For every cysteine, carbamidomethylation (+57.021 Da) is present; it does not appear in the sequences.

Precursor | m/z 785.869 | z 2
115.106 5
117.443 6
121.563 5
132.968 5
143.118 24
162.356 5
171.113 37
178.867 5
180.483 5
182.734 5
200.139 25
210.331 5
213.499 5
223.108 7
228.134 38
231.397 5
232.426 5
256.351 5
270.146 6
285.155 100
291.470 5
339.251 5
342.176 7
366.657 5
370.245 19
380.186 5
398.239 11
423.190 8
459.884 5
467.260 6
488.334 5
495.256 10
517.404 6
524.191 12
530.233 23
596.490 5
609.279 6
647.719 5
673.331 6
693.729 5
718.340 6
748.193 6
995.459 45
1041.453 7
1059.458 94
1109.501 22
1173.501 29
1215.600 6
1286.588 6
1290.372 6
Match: GINLNPCEHIM(ox)EK
ID confidence: firm
Calculated mass: 1569.7279 Da
Bonds covered: 6 of 12
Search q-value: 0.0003
Measured neutral mass: 1569.723 Da
Residues the ladder does not order: G1-I2, P6-E8, H9-I10, M11-K13
Peaks accounted for:
143.118 → a_2
171.113 → b_2
200.139 → internal IN-CO
228.134 → internal IN
285.155 → b_3
342.176 → internal NLN
370.245 → a_4
398.239 → b_4
423.190 → y_3
495.256 → b_5-NH3
524.191 → internal PCEH
530.233 → y_8^2
673.331 → y_5
995.459 → y_8-CH4SO
1041.453 → y_8-H2O
1059.458 → y_8
1109.501 → y_9-CH4SO
1173.501 → y_9
1286.588 → y_10

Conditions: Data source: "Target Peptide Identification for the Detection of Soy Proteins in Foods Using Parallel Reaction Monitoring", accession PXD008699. The sample analysed here came from Glycine max. Experimental condition: material: seed (soy ingredient); extract: Tris-HCl urea DTT PVPP buffer, tryptic digest. Cleaved with trypsin. Spectra from Q Exactive, fragmentation method HCD.